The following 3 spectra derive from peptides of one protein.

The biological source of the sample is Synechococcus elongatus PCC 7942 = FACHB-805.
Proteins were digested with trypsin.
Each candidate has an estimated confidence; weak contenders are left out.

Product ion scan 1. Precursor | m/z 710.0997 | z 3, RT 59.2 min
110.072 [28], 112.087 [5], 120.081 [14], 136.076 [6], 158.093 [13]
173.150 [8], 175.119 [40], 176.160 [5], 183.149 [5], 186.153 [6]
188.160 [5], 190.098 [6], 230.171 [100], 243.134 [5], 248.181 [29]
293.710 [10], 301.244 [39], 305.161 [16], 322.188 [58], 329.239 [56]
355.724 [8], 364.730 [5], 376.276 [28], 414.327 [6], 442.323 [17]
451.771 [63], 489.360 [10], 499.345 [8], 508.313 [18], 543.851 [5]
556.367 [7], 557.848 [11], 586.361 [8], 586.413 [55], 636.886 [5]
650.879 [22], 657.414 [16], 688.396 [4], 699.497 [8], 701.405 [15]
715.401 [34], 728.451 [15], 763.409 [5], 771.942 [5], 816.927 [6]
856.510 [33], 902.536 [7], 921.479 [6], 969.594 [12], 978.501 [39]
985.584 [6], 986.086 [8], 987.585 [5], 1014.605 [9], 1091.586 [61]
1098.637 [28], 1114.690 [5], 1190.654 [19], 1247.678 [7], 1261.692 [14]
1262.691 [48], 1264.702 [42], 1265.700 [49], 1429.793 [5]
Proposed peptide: (+229.16)-AK(+229.16)EDLVGEELPLK(+229.16)
Probability correct: 0.99
Ion assignments:
110.072 [28] [unassigned], 112.087 [5] [unassigned], 120.081 [14] [unassigned], 136.076 [6] [unassigned], 158.093 [13] [unassigned]
173.150 [8] [unassigned], 175.119 [40] [unassigned], 176.160 [5] [unassigned], 183.149 [5] [unassigned], 186.153 [6] [unassigned]
188.160 [5] [unassigned], 190.098 [6] [unassigned], 230.171 [100] [whole tag], 243.134 [5] [unassigned], 248.181 [29] [unassigned]
293.710 [10] [y3(2+)], 301.244 [39] [unassigned], 305.161 [16] [unassigned], 322.188 [58] [unassigned], 329.239 [56] [unassigned]
355.724 [8] [unassigned], 364.730 [5] [unassigned], 376.276 [28] [y1], 414.327 [6] [unassigned], 442.323 [17] [unassigned]
451.771 [63] [b4(2+)], 489.360 [10] [y2], 499.345 [8] [unassigned], 508.313 [18] [b5(2+)], 543.851 [5] [unassigned]
556.367 [7] [unassigned], 557.848 [11] [b6(2+)], 586.361 [8] [b7(2+)], 586.413 [55] [y3], 636.886 [5] [unassigned]
650.879 [22] [b8(2+)], 657.414 [16] [unassigned], 688.396 [4] [unassigned], 699.497 [8] [y4], 701.405 [15] [unassigned]
715.401 [34] [b9(2+)], 728.451 [15] [unassigned], 763.409 [5] [unassigned], 771.942 [5] [b10(2+)], 816.927 [6] [unassigned]
856.510 [33] [unassigned], 902.536 [7] [b4], 921.479 [6] [unassigned], 969.594 [12] [unassigned], 978.501 [39] [unassigned]
985.584 [6] [unassigned], 986.086 [8] [unassigned], 987.585 [5] [unassigned], 1014.605 [9] [y7], 1091.586 [61] [unassigned]
1098.637 [28] [unassigned], 1114.690 [5] [b6], 1190.654 [19] [unassigned], 1247.678 [7] [unassigned], 1261.692 [14] [unassigned]
1262.691 [48] [unassigned], 1264.702 [42] [unassigned], 1265.700 [49] [unassigned], 1429.793 [5] [b9]
Another precursor seems to contribute: (+229.16)-VLGGTAQLEFR, charge 2, m/z 710.41; its peaks: y1 (175.119) | y2 (322.188) | b2 (442.323) | b3 (499.345) | b4 (556.367) | b5 (657.414) | b6 (728.451) | y6 (763.409) | b7 (856.510) | y8 (921.479) | b8 (969.594) | y9 (978.501) | y10 (1091.586) | b9 (1098.637)

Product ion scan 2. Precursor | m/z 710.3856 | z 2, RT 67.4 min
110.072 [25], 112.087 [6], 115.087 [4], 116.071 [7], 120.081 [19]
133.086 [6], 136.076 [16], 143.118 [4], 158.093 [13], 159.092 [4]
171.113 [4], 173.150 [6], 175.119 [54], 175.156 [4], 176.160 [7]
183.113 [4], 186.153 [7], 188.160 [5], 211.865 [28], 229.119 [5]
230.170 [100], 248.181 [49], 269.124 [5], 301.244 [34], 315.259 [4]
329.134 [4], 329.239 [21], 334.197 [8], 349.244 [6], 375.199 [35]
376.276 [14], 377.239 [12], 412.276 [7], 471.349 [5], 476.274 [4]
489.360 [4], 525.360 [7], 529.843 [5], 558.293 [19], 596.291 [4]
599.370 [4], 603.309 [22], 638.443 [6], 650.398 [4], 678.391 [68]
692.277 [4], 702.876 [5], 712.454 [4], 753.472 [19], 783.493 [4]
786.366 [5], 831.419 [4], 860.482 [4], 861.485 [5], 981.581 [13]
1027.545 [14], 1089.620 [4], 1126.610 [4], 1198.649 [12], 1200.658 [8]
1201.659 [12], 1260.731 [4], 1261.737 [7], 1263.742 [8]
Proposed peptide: (+229.16)-VM(+15.99)IIDLDAER
Probability correct: 0.99
Ion assignments:
110.072 [25] [unassigned], 112.087 [6] [Imm-R-NH3], 115.087 [4] [unassigned], 116.071 [7] [unassigned], 120.081 [19] [unassigned]
133.086 [6] [unassigned], 136.076 [16] [unassigned], 143.118 [4] [unassigned], 158.093 [13] [y1-NH3], 159.092 [4] [unassigned]
171.113 [4] [unassigned], 173.150 [6] [unassigned], 175.119 [54] [y1], 175.156 [4] [unassigned], 176.160 [7] [unassigned]
183.113 [4] [unassigned], 186.153 [7] [unassigned], 188.160 [5] [unassigned], 211.865 [28] [unassigned], 229.119 [5] [unassigned]
230.170 [100] [whole tag], 248.181 [49] [unassigned], 269.124 [5] [unassigned], 301.244 [34] [a1], 315.259 [4] [unassigned]
329.134 [4] [unassigned], 329.239 [21] [b1], 334.197 [8] [unassigned], 349.244 [6] [unassigned], 375.199 [35] [y3]
376.276 [14] [unassigned], 377.239 [12] [unassigned], 412.276 [7] [b2-CH4SO], 471.349 [5] [unassigned], 476.274 [4] [b2]
489.360 [4] [unassigned], 525.360 [7] [b3-CH4SO], 529.843 [5] [unassigned], 558.293 [19] [unassigned], 596.291 [4] [unassigned]
599.370 [4] [unassigned], 603.309 [22] [y5], 638.443 [6] [b4-CH4SO], 650.398 [4] [unassigned], 678.391 [68] [parent-CH4SO(2+)]
692.277 [4] [unassigned], 702.876 [5] [unassigned], 712.454 [4] [unassigned], 753.472 [19] [b5-CH4SO], 783.493 [4] [unassigned]
786.366 [5] [unassigned], 831.419 [4] [y7], 860.482 [4] [unassigned], 861.485 [5] [unassigned], 981.581 [13] [b7-CH4SO]
1027.545 [14] [y9-CH4SO], 1089.620 [4] [unassigned], 1126.610 [4] [unassigned], 1198.649 [12] [unassigned], 1200.658 [8] [unassigned]
1201.659 [12] [unassigned], 1260.731 [4] [unassigned], 1261.737 [7] [unassigned], 1263.742 [8] [unassigned]

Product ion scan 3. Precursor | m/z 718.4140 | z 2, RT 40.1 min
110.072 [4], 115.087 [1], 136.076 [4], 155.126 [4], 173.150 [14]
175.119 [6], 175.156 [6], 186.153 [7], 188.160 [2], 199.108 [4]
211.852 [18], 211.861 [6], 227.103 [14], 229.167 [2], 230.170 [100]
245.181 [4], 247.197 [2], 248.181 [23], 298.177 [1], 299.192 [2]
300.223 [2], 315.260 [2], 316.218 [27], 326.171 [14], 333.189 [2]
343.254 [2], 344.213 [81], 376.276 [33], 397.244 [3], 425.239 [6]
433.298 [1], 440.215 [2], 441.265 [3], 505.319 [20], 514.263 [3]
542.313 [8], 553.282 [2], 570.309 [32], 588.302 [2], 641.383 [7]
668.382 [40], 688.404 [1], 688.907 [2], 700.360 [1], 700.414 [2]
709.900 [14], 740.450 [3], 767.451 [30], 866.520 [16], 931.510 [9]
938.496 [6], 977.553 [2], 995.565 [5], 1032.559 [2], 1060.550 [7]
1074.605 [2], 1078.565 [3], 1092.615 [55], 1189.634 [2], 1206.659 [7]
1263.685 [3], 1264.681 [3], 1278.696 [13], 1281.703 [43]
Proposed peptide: (+229.16)-NPEVVYEK(+229.16)
Probability correct: 0.99
Ion assignments:
110.072 [4] [unassigned], 115.087 [1] [unassigned], 136.076 [4] [Imm-Y], 155.126 [4] [unassigned], 173.150 [14] [unassigned]
175.119 [6] [unassigned], 175.156 [6] [unassigned], 186.153 [7] [unassigned], 188.160 [2] [unassigned], 199.108 [4] [int(PE-CO)]
211.852 [18] [unassigned], 211.861 [6] [unassigned], 227.103 [14] [int(PE)], 229.167 [2] [unassigned], 230.170 [100] [whole tag]
245.181 [4] [unassigned], 247.197 [2] [unassigned], 248.181 [23] [unassigned], 298.177 [1] [unassigned], 299.192 [2] [unassigned]
300.223 [2] [unassigned], 315.260 [2] [unassigned], 316.218 [27] [a1], 326.171 [14] [int(PEV)], 333.189 [2] [unassigned]
343.254 [2] [unassigned], 344.213 [81] [b1], 376.276 [33] [y1], 397.244 [3] [unassigned], 425.239 [6] [int(PEVV)]
433.298 [1] [unassigned], 440.215 [2] [unassigned], 441.265 [3] [b2], 505.319 [20] [y2], 514.263 [3] [unassigned]
542.313 [8] [a3], 553.282 [2] [b3-NH3], 570.309 [32] [b3], 588.302 [2] [int(PEVVY)], 641.383 [7] [unassigned]
668.382 [40] [y3], 688.404 [1] [unassigned], 688.907 [2] [unassigned], 700.360 [1] [unassigned], 700.414 [2] [unassigned]
709.900 [14] [parent-NH3(2+)], 740.450 [3] [unassigned], 767.451 [30] [y4], 866.520 [16] [y5], 931.510 [9] [b6]
938.496 [6] [unassigned], 977.553 [2] [y6-H2O], 995.565 [5] [y6], 1032.559 [2] [a7], 1060.550 [7] [b7]
1074.605 [2] [y7-H2O], 1078.565 [3] [unassigned], 1092.615 [55] [y7], 1189.634 [2] [unassigned], 1206.659 [7] [unassigned]
1263.685 [3] [unassigned], 1264.681 [3] [unassigned], 1278.696 [13] [unassigned], 1281.703 [43] [unassigned]

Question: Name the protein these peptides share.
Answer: Small ribosomal subunit protein bS1 (rpsA, P46228, Synechococcus sp.).

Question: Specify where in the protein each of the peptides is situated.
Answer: AKEDLVGEELPLK (155-167), VMIIDLDAER (248-257), NPEVVYEK (277-284).

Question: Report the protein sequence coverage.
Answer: Residue count: 31 covered of 307 total (10%).